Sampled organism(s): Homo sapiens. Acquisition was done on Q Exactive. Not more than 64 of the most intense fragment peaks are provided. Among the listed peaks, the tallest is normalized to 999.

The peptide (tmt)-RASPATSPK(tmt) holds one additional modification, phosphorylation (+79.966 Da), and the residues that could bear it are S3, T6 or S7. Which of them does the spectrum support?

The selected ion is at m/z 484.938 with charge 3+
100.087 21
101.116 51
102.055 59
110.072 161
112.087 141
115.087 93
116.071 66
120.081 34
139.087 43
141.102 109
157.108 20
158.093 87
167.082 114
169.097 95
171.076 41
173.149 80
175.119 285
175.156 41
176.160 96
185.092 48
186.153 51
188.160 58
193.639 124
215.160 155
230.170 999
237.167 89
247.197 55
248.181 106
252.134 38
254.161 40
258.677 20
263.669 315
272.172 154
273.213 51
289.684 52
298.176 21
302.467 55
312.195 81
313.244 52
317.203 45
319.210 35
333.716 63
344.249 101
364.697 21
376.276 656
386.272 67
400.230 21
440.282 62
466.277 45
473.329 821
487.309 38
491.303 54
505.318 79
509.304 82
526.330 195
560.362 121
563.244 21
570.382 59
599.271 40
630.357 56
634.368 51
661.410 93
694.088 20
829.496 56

A fit to y4 at 661.410 and y6 at 829.496 is obtained with S3 and not with T6. The site that agrees with y3 at 560.362, y4 at 661.410 and y6 at 829.496 is S3 and not S7. The modified site is S3, giving (tmt)-RAS(ph)PATSPK(tmt).

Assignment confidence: 0.99
Peak labels: 112.09 = imm R-17; 193.64 = b1(2+); 230.17 = cleaved tag; 237.17 = y2(2+); 263.67 = b3-98(2+); 272.17 = y3-17(2+); 312.20 = b4-98(2+); 376.28 = y1; 386.27 = b1; 440.28 = b2-17; 473.33 = y2; 526.33 = b3-98; 560.36 = y3; 661.41 = y4; 829.50 = y6